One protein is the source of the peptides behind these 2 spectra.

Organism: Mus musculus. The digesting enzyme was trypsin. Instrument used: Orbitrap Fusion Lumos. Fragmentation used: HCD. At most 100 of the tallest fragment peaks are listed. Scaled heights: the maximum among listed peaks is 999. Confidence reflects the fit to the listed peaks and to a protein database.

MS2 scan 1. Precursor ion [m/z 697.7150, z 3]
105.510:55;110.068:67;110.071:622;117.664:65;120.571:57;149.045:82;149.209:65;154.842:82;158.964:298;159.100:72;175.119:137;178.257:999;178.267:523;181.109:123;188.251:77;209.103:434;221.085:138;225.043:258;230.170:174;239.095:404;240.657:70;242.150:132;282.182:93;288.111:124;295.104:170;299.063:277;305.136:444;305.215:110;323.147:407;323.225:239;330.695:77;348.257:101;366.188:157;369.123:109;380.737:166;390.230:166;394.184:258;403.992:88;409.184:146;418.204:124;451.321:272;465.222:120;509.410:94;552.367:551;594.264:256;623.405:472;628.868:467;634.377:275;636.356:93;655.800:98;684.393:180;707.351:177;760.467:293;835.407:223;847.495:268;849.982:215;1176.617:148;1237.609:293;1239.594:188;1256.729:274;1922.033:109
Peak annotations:
imm. H: 110.071
y2: 552.367
y3: 623.405
y9²⁺: 628.868
b3-H2O: 305.136
int. HA: 209.103
b3: 323.147
y4: 760.467
y9: 1256.729
y1: 451.321
y5: 847.495
b4: 394.184
b6: 594.264
b8: 835.407
b7: 707.351
y4²⁺: 380.737
a4: 366.188
int. HAAE: 409.184
int. IQ: 242.150
b8²⁺: 418.204
int. HA-CO: 181.109
b5: 465.222
tag ion: 305.215
int. PLA: 282.182
Peptide call: GQHAAEIQPLAQSHATK(+304.21)
Estimated probability: 99%

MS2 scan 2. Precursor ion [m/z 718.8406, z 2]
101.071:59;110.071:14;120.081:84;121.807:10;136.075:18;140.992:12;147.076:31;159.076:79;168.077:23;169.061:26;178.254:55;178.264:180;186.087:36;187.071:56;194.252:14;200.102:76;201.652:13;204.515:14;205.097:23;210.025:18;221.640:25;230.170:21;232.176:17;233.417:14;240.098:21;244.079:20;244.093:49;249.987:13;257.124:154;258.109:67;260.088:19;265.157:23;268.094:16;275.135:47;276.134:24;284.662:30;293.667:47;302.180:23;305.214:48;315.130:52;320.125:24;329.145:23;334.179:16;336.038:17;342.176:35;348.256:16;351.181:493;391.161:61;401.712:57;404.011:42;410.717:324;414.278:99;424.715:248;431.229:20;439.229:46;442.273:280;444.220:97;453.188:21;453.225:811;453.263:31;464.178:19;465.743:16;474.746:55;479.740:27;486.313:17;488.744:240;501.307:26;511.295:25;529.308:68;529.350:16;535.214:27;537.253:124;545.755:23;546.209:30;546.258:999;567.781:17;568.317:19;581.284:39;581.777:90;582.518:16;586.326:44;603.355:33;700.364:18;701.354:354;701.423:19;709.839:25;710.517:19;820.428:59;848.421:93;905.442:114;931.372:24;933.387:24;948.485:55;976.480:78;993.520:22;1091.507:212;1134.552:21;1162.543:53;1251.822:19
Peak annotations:
b8²⁺: 546.258
b6²⁺: 453.225
b4: 701.354
b1: 442.273
b7²⁺: 488.744
b8: 1091.507
y3-H2O: 257.124
b8-H2O²⁺: 537.253
b6: 905.442
a1: 414.278
b6-H2O²⁺: 444.220
b5: 848.421
b9²⁺: 581.777
imm. F: 120.081
int. AD-CO: 159.076
b7: 976.480
int. AQ: 200.102
b2: 529.308
y3-NH3: 258.109
int. DFGA: 391.161
imm. Q: 101.071
a5: 820.428
int. AD: 187.071
a7: 948.485
b9: 1162.543
int. DAQ: 315.130
int. GAD: 244.093
tag ion: 305.214
y3: 275.135
b3: 586.326
int. QG: 186.087
y2: 147.076
b7-H2O²⁺: 479.740
a2: 501.307
b2-H2O: 511.295
precursor-H2O²⁺: 709.839
int. FGA: 276.134
int. GDF: 320.125
y4-NH3: 329.145
int. FG: 205.097
a9: 1134.552
b3-H2O: 568.317
int. SGD: 260.088
imm. H: 110.071
Peptide call: (+304.21)-HSGDFGADAQGA
Estimated probability: 99%

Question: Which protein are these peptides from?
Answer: Myoglobin (Mb, P04247).

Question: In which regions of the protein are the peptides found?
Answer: GQHAAEIQPLAQSHATK (81-97), HSGDFGADAQGA (120-131).

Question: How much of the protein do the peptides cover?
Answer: Residue count: 29 covered of 154 total (19%).